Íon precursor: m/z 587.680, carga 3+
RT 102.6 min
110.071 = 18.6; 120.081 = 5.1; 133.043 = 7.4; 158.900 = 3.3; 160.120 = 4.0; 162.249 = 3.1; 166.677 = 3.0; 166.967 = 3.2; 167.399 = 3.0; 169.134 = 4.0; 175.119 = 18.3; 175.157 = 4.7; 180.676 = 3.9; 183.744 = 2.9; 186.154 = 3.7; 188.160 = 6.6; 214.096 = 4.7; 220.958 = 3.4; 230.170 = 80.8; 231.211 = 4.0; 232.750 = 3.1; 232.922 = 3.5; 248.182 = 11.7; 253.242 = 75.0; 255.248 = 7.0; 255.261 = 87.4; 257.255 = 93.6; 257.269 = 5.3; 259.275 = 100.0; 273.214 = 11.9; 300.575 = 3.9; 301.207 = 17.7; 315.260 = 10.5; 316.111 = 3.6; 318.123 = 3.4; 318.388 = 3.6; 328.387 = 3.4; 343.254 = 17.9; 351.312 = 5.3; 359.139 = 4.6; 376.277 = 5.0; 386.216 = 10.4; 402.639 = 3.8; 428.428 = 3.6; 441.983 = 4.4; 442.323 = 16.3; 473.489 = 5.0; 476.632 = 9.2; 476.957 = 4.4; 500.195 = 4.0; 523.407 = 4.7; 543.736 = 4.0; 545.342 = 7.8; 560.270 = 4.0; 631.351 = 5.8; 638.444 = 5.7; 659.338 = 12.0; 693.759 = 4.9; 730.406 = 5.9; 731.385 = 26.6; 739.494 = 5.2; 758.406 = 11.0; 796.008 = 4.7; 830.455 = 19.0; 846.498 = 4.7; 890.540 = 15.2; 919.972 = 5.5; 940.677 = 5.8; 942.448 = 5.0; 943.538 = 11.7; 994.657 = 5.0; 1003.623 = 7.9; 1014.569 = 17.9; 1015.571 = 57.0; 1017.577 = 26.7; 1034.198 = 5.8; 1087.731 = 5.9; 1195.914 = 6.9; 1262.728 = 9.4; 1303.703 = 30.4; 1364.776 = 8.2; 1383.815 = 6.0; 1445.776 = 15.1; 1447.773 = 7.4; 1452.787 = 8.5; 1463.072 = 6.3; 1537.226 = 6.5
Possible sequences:
* [TMT6plex]-APTC[Carbamidomethyl]VLFK[TMT6plex]PNR | fairly confident
Elemental formula: C74[13C]8H135N19[15N]2O19S | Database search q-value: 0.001 | Protein match: Heat shock 70 kDa protein 12A (MGAL_10B064929, A0A8B6EAZ3) | Organism: Mytilus galloprovincialis | Observed mass: 1760.018 Da | Order not shown by the fragments: P2-T3, F7-K8, P9-N10
Peak annotations:
y1: 175.119
y3: 386.216
y5: 890.540
y6: 1003.623
y8: 1262.728
b1: 301.207
b4: 659.338
b5: 758.406
a1: 273.214
imm. F: 120.081
imm. C(cam): 133.043
intact tag: 230.170

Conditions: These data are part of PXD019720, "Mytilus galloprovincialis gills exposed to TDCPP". This one is from Mytilus galloprovincialis. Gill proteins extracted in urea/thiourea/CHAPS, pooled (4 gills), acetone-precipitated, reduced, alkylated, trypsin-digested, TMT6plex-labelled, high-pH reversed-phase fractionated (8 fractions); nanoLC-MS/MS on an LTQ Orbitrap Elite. Recorded for this sample: run type: fraction series; material: gills; mixed conditions: control, solvent control (acetone) and TDCPP 10 µg/L at 7 and 28 days; extract: high pH reversed-phase peptide fraction; fraction: fraction 8. Digestion enzyme: trypsin. Measured on LTQ Orbitrap Elite.